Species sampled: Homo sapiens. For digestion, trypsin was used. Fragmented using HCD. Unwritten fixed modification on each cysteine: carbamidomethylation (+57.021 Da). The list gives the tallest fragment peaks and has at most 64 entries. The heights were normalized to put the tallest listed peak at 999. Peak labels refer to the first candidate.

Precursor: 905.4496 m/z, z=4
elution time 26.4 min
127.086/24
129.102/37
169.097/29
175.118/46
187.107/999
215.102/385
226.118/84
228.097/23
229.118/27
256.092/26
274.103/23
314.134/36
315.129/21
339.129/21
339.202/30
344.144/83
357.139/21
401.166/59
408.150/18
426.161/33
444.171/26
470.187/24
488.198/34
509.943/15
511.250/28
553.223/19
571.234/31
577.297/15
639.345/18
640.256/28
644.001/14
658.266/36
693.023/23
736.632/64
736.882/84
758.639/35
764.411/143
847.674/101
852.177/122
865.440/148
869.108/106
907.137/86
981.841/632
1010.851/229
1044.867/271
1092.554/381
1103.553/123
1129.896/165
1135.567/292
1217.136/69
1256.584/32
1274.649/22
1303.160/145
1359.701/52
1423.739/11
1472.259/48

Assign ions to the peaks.
175.118  y1+
764.411  y13++
509.943  y13+++
865.440  y15++
577.297  y15+++
644.001  y17+++
693.023  y18+++
1103.553  y19++
1217.136  y21++
1274.649  y22++
1303.160  y23++
869.108  y23+++
1359.701  y24++
1423.739  y25++
1472.259  y26++
981.841  y26+++
1010.851  y27+++
1092.554  y30+++
1135.567  y31+++
215.102  b2+
344.144  b3+
401.166  b4+
488.198  b5+
470.187  b5-H2O+
571.234  b6-H2O+
658.266  b7-H2O+
187.107  a2+
226.118  internal PQ
229.118  internal VE
256.092  internal EGS-H2O
274.103  internal EGS
339.202  internal PQI
511.250  internal PQIGD
639.345  internal PQIGDK

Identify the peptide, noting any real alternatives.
{"DVEGSTSPQIGDKVEFSISDKQRPGQQVATCVR": "near certain"}

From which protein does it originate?
Cold shock domain-containing protein E1 (CSDE1, O75534), residues 476 to 508.